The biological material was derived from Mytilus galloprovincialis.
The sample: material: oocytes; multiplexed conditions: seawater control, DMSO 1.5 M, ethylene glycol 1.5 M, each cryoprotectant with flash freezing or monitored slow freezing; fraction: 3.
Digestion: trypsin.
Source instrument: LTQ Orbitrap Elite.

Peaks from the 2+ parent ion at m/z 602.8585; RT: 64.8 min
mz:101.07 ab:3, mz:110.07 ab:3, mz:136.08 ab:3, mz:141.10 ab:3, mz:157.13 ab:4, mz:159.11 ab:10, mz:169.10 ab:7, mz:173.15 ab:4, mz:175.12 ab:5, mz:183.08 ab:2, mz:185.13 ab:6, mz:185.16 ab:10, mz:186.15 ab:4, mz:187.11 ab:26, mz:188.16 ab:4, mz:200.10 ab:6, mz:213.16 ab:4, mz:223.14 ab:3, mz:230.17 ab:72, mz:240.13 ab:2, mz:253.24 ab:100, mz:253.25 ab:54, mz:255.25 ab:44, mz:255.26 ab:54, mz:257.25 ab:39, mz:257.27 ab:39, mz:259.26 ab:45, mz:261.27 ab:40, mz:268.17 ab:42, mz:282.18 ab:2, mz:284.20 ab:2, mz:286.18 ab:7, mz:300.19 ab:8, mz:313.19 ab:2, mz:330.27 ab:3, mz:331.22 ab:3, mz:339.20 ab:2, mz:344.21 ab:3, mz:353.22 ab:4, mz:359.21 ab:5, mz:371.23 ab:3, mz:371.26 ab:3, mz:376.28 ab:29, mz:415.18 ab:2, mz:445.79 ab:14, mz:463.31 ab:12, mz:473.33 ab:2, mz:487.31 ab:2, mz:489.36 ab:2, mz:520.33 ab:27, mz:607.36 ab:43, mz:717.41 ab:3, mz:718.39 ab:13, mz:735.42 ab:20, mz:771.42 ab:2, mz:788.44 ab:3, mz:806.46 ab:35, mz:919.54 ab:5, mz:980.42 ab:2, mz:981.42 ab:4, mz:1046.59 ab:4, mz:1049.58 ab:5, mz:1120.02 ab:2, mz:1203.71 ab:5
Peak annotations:
y1: 376.28
y2: 463.31
y3: 520.33
y4: 607.36
y5: 735.42
y6: 806.46
y7: 919.54
b2: 187.11
b3: 286.18
y5-H2O: 717.41
y5-NH3: 718.39
y5-H2O++: 359.21
y6-H2O: 788.44
b2-H2O: 169.10
b3-H2O: 268.17
a2: 159.11
internal SVI-H2O: 282.18
internal VIA: 284.20
internal SVI: 300.19
internal IAQ: 313.19
internal SVIA: 371.23
imm. Q: 101.07
whole tag: 230.17
Rank 1: VSVIAQSGSK[TMT6plex]
ID confidence: 99%
Alternative assignments: none found
Modifications: a TMT 6/10/11-plex tag on K10; Error: -0.1 ppm; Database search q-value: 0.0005; Protein match: Low-density lipoprotein receptor-related protein 4 (MGAL_10B090227, A0A8B6H8C3); Location: 577-586; Neutral mass: 1203.702 Da; Order not shown by the fragments: V1-S2